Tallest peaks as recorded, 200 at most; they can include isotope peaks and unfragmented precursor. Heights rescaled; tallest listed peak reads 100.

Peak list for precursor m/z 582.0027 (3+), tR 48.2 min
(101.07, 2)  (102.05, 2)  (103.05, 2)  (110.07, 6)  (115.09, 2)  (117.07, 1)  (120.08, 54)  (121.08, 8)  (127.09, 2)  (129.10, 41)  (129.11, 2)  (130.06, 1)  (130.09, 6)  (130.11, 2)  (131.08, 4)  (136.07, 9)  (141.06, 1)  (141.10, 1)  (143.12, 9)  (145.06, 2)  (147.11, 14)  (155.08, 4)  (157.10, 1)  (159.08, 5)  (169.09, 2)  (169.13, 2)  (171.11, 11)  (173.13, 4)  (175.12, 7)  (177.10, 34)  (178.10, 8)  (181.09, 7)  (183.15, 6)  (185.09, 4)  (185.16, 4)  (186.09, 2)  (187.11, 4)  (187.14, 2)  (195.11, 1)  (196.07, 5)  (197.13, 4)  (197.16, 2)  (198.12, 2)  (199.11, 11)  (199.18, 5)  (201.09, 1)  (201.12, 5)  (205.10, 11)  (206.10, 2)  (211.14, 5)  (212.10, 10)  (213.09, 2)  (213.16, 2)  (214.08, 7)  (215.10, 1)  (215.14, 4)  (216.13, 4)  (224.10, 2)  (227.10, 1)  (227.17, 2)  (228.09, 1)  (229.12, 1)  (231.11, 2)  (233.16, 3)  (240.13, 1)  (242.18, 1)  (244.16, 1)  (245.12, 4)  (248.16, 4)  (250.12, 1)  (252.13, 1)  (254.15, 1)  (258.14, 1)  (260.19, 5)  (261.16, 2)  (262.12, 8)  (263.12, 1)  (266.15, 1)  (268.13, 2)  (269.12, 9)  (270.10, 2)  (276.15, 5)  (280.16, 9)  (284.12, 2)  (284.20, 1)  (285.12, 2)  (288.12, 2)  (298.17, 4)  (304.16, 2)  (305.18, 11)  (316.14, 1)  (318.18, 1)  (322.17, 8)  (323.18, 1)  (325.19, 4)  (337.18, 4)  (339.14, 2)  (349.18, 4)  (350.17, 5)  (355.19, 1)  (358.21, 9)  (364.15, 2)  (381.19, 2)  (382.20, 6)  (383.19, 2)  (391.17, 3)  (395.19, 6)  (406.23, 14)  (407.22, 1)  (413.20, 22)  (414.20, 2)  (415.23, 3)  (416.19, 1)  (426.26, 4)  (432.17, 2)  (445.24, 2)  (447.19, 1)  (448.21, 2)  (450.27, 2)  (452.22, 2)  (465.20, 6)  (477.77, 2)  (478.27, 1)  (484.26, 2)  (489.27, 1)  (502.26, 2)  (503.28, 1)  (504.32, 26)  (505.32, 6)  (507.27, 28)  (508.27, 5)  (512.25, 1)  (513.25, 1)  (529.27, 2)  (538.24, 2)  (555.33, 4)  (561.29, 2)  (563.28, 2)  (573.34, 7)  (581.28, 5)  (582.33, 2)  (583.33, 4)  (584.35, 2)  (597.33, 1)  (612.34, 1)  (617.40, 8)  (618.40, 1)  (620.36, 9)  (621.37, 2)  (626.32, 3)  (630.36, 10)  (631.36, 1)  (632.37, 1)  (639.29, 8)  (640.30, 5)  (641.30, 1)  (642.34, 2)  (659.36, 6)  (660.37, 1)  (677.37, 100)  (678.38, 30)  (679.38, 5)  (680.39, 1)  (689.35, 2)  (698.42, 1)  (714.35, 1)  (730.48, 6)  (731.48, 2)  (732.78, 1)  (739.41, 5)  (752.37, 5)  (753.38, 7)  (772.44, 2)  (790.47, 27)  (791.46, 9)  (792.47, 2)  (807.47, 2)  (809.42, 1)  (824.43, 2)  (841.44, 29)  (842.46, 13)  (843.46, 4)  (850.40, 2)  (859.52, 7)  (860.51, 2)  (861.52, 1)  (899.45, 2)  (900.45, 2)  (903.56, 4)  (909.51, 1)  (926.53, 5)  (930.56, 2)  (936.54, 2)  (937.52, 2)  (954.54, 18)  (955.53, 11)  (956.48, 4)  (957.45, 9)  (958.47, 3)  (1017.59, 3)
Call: KSPLFGPNLLGITTGTK
Match confidence: firm
Elemental formula: C80H134N20O23
Theoretical neutral mass: 1742.9931 Da
Explained intensity: 47%
Cleavages seen: 15 of 16
Neutral mass: 1742.986 Da
Residues the ladder does not order: K1-S2
Ions assigned: [(120.08, "F immonium"), (121.08, "F immonium isotope"), (129.10, "y1-H2O"), (130.09, "y1-NH3"), (147.11, "y1"), (157.10, "b3++"), (198.12, "b2-H2O"), (199.11, "b2-NH3"), (216.13, "b2"), (248.16, "y2"), (269.12, "internal GPN"), (280.16, "internal SPL-H2O"), (284.20, "internal LLG"), (298.17, "internal SPL"), (305.18, "y3"), (318.18, "internal LFG"), (325.19, "internal PNL"), (358.21, "internal PLF"), (406.23, "y4"), (416.19, "internal FGPN"), (426.26, "b4"), (445.24, "internal SPLF"), (477.77, "b9++"), (489.27, "y5-H2O"), (507.27, "y5"), (508.27, "y5 isotope"), (555.33, "b5-H2O"), (573.34, "b5"), (612.34, "b6-H2O"), (620.36, "y6"), (630.36, "b6"), (631.36, "b6 isotope"), (659.36, "y7-H2O"), (677.37, "y7"), (678.38, "y7 isotope"), (679.38, "y7 2nd isotope"), (680.39, "y7 3rd isotope"), (772.44, "y8-H2O"), (790.47, "y8"), (824.43, "b8-NH3"), (841.44, "b8"), (903.56, "y9"), (936.54, "b9-H2O"), (937.52, "b9-NH3"), (954.54, "b9"), (1017.59, "y10")]

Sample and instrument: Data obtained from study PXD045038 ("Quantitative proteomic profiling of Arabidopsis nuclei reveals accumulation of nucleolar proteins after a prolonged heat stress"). organism=Arabidopsis thaliana. Sample details: strain: Col-0; material: seedling nuclei; time: 15-day-old seedlings; medium: MS medium with 1% sucrose; extract: nuclear protein extract. Digestion of the proteins employed trypsin. Spectra from Q Exactive Plus.